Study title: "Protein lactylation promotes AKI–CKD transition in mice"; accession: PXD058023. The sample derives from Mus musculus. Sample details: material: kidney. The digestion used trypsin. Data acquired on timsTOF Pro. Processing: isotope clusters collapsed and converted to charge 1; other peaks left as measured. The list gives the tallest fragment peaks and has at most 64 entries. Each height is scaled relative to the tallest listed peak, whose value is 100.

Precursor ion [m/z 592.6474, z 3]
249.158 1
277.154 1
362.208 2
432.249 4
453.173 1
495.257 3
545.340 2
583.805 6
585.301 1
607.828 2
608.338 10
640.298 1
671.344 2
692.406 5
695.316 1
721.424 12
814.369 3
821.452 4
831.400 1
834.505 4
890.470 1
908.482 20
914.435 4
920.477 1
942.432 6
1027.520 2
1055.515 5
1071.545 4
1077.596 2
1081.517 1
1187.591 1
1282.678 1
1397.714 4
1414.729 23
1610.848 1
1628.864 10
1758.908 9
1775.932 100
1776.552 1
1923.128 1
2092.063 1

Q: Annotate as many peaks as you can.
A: 1775.932 parent | 1414.729 y12 | 721.424 y6 | 608.338 y5 | 1628.864 y13 | 942.432 b7 | 1055.515 b8 | 834.505 y7 | 1397.714 y12-NH3 | 914.435 a7 | 495.257 y4 | 814.369 b6 | 607.828 y10^2+ | 1077.596 y9 | 362.208 b2 | 1027.520 a8 | 1610.848 y13-H2O | 453.173 internal AEHD

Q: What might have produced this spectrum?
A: FK[+86.0368]AEHDQLLLNYAK
Chance of being right: 0.90

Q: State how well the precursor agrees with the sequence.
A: By calculation the m/z is 592.6491, which means an error of -2.8 ppm.

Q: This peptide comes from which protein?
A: Lamin-B1 (Lmnb1, P14733), residues 111 to 124.

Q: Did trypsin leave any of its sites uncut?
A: No missed sites.

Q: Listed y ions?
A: y4, y5, y6, y7, y9, y10, y12 and y13.